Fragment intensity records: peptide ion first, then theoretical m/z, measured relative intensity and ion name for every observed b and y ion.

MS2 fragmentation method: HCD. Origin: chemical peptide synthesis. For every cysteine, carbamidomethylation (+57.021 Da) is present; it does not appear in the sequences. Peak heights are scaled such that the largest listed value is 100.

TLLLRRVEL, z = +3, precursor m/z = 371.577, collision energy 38
132.1019 Th / 11 (y1)
215.1390 Th / 4 (b2)
336.7112 Th / 12 (y5++)
393.2532 Th / 100 (y6++)
426.7925 Th / 7 (b7++)
449.7953 Th / 97 (y7++)
491.3138 Th / 2 (b8++)
506.3373 Th / 20 (y8++)
516.3140 Th / 9 (y4)
672.4152 Th / 1 (y5)
785.4992 Th / 1 (y6)

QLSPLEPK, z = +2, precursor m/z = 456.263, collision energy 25
147.1128 Th / 4 (y1)
242.1499 Th / 19 (b2)
244.1656 Th / 100 (y2)
292.1761 Th / 83 (y5++)
329.1819 Th / 6 (b3)
335.6921 Th / 36 (y6++)
373.2082 Th / 11 (y3)
486.2922 Th / 10 (y4)
583.3450 Th / 74 (y5)
668.3614 Th / 3 (b6)
670.3770 Th / 89 (y6)
783.4611 Th / 8 (y7)

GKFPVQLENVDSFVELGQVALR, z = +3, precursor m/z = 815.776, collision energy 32
175.1190 Th / 19 (y1)
186.1237 Th / 15 (b2)
288.2030 Th / 10 (y2)
333.1921 Th / 8 (b3)
359.2401 Th / 18 (y3)
458.3085 Th / 10 (y4)
529.3133 Th / 4 (b5)
586.3671 Th / 15 (y5)
643.3886 Th / 100 (y6)
731.3723 Th / 3 (b13++)
756.4727 Th / 56 (y7)
770.4559 Th / 4 (b7)
885.5153 Th / 76 (y8)
899.4985 Th / 4 (b8)
984.5837 Th / 32 (y9)
1131.6521 Th / 4 (y10)
1218.6841 Th / 7 (y11)
1314.6688 Th / 7 (b12)
1333.7111 Th / 8 (y12)
1461.7373 Th / 4 (b13)

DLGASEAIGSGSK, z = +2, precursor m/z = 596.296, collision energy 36
147.1128 Th / 7 (y1)
229.1183 Th / 69 (b2)
234.1448 Th / 8 (y2)
286.1397 Th / 84 (b3)
291.1663 Th / 21 (y3)
357.1768 Th / 10 (b4)
378.1983 Th / 26 (y4)
418.2114 Th / 2 (y9++)
435.2198 Th / 100 (y5)
444.2089 Th / 2 (b5)
548.3038 Th / 48 (y6)
619.3409 Th / 54 (y7)
748.3835 Th / 24 (y8)
835.4156 Th / 70 (y9)
906.4527 Th / 16 (y10)
963.4742 Th / 74 (y11)

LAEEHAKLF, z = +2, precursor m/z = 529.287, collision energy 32
166.0863 Th / 100 (y1)
185.1284 Th / 73 (b2)
279.1703 Th / 31 (y2)
372.7056 Th / 11 (y6++)
390.2060 Th / 20 (b7++)
407.2653 Th / 26 (y3)
437.2269 Th / 22 (y7++)
446.7480 Th / 28 (b8++)
472.7455 Th / 53 (y8++)
478.3024 Th / 28 (y4)
580.2725 Th / 23 (b5)
615.3613 Th / 32 (y5)
651.3097 Th / 49 (b6)
744.4039 Th / 19 (y6)
779.4046 Th / 76 (b7)
873.4465 Th / 35 (y7)
892.4887 Th / 23 (b8)
944.4836 Th / 45 (y8)

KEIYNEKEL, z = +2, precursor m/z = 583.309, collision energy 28
132.1019 Th / 10 (y1)
258.1448 Th / 27 (b2)
261.1445 Th / 20 (y2)
371.2289 Th / 44 (b3)
389.2395 Th / 31 (y3)
453.2400 Th / 10 (b7++)
517.7613 Th / 100 (b8++)
534.2922 Th / 28 (b4)
632.3250 Th / 27 (y5)
648.3351 Th / 18 (b5)
777.3777 Th / 83 (b6)
795.3883 Th / 68 (y6)
905.4727 Th / 90 (b7)
908.4724 Th / 92 (y7)
1037.5150 Th / 80 (y8)

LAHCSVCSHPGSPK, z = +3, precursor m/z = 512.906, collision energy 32
147.1128 Th / 16 (y1)
243.1396 Th / 14 (y5++)
244.1656 Th / 26 (y2)
311.6690 Th / 15 (y6++)
322.1874 Th / 43 (b3)
485.2718 Th / 100 (y5)
526.7236 Th / 10 (b9++)
528.2505 Th / 18 (y10++)
608.2659 Th / 44 (y11++)
647.2768 Th / 10 (b12++)
676.7953 Th / 36 (y12++)
709.3628 Th / 12 (y7)
712.3139 Th / 10 (y13++)
828.3491 Th / 10 (b7)
869.3934 Th / 24 (y8)

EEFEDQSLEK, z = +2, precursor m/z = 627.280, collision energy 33
147.1128 Th / 35 (y1)
259.0925 Th / 47 (b2)
276.1554 Th / 30 (y2)
389.2395 Th / 21 (y3)
406.1609 Th / 4 (b3)
476.2715 Th / 41 (y4)
498.2376 Th / 9 (y8++)
604.3301 Th / 32 (y5)
719.3570 Th / 100 (y6)
848.3996 Th / 73 (y7)
995.4680 Th / 63 (y8)
1124.5106 Th / 2 (y9)

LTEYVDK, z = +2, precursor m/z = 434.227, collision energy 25
147.1128 Th / 5 (y1)
215.1390 Th / 28 (b2)
262.1397 Th / 17 (y2)
344.1816 Th / 1 (b3)
361.2082 Th / 11 (y3)
377.6845 Th / 4 (y6++)
524.2715 Th / 25 (y4)
653.3141 Th / 81 (y5)
754.3618 Th / 100 (y6)

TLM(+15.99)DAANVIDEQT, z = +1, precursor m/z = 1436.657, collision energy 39
120.0655 Th / 7 (y1)
215.1390 Th / 80 (b2)
248.1241 Th / 8 (y2)
362.1744 Th / 38 (b3)
477.2014 Th / 100 (b4)
548.2385 Th / 67 (b5)
619.2756 Th / 52 (b6)
733.3185 Th / 25 (b7)
832.3869 Th / 19 (b8)

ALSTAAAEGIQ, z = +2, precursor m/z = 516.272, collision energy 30
147.0764 Th / 100 (y1)
185.1284 Th / 14 (b2)
260.1605 Th / 9 (y2)
272.1605 Th / 3 (b3)
317.1819 Th / 3 (y3)
444.2453 Th / 2 (b5)
446.2245 Th / 5 (y4)
515.2824 Th / 5 (b6)
517.2617 Th / 4 (y5)
586.3195 Th / 3 (b7)
715.3621 Th / 1 (b8)
772.3835 Th / 7 (b9)
885.4677 Th / 11 (b10)

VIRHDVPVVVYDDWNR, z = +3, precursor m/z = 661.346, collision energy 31
175.1190 Th / 18 (y1)
213.1598 Th / 3 (b2)
289.1619 Th / 4 (y2)
311.1770 Th / 21 (b5++)
360.7112 Th / 40 (b6++)
369.2609 Th / 3 (b3)
409.2376 Th / 75 (b7++)
434.6828 Th / 4 (y6++)
458.7718 Th / 77 (b8++)
475.2412 Th / 31 (y3)
484.2170 Th / 2 (y7++)
506.3198 Th / 2 (b4)
508.3060 Th / 41 (b9++)
557.8402 Th / 7 (b10++)
590.2681 Th / 30 (y4)
621.3467 Th / 51 (b5)
631.8118 Th / 8 (y10++)
639.3719 Th / 1 (b11++)
705.2951 Th / 49 (y5)
720.4152 Th / 100 (b6)
817.4679 Th / 2 (b7)
868.3584 Th / 91 (y6)
916.5363 Th / 31 (b8)
967.4268 Th / 59 (y7)
1015.6047 Th / 22 (b9)
1066.4952 Th / 40 (y8)
1114.6731 Th / 5 (b10)
1165.5636 Th / 8 (y9)
1262.6165 Th / 7 (y10)

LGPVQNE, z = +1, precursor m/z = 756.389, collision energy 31
148.0604 Th / 12 (y1)
262.1034 Th / 7 (y2)
268.1656 Th / 39 (b3)
367.2340 Th / 29 (b4)
390.1619 Th / 67 (y3)
489.2303 Th / 4 (y4)
495.2926 Th / 35 (b5)
586.2831 Th / 100 (y5)
609.3355 Th / 14 (b6)
643.3046 Th / 24 (y6)

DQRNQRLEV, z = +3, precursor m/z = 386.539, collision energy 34
118.0863 Th / 69 (y1)
200.6006 Th / 4 (b3++)
244.0928 Th / 9 (b2)
247.1288 Th / 2 (y2)
257.6221 Th / 3 (b4++)
399.7019 Th / 100 (b6++)
456.2439 Th / 15 (b7++)
457.7620 Th / 36 (y7++)
514.2368 Th / 4 (b4)
516.3140 Th / 9 (y4)
520.7653 Th / 41 (b8++)
521.7913 Th / 12 (y8++)
642.2954 Th / 3 (b5)
644.3726 Th / 5 (y5)
758.4155 Th / 2 (y6)